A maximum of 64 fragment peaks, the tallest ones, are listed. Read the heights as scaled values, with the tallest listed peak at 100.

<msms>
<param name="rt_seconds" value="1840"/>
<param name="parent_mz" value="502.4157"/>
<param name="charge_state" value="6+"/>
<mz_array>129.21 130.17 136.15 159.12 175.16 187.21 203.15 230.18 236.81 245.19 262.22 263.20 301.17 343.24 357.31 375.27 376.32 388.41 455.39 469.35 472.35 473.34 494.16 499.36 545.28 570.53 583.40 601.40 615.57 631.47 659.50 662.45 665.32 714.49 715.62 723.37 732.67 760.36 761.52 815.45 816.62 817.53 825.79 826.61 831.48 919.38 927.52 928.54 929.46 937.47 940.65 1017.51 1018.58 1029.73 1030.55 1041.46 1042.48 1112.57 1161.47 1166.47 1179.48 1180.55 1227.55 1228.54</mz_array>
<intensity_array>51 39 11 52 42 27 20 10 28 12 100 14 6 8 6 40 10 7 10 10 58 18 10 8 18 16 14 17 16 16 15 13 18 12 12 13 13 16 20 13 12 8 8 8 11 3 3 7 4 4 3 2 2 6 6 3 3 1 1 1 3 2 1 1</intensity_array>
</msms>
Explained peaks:
  175.16 y1 +R
  262.22 y2 +S
  375.27 y3 +L
  472.35 y4 +P
  236.81 y4^2
  601.40 y5 +E
  301.17 y5^2
  714.49 y6 +I
  815.45 y7 +T
  825.79 y14^2
  940.65 y16^2 +TK
  665.32 y17^3 +I
  203.15 b2 +TT
  831.48 b8
  1017.51 b9 +W
  1029.73 b18^2
  732.67 b19^3 +H
  245.19 y2-17
  357.31 y3-18
  455.39 y4-17
  583.40 y5-18
  1112.57 b10-18
  159.12 Imm-W
  376.32 y3+i
  473.34 y4+i
Possible peptides:
1. TTLKGDQSWITKHDDSEDHTIEPLSR	99%
Backbone bonds with an ion: 13 of 25; From protein: Zinc finger protein 185 (Zfp185, G5E8W8); Observed mass: 3008.451 Da

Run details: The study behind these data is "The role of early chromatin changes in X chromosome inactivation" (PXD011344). The sample was prepared from Mus musculus. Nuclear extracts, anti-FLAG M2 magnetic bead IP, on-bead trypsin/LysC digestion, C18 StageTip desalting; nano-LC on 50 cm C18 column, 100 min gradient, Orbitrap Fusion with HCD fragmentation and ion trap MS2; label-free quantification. Cleavage enzyme: trypsin. Recorded with HCD fragmentation (instrument: Orbitrap Fusion). Fragment m/z values are accurate only to about 0.5.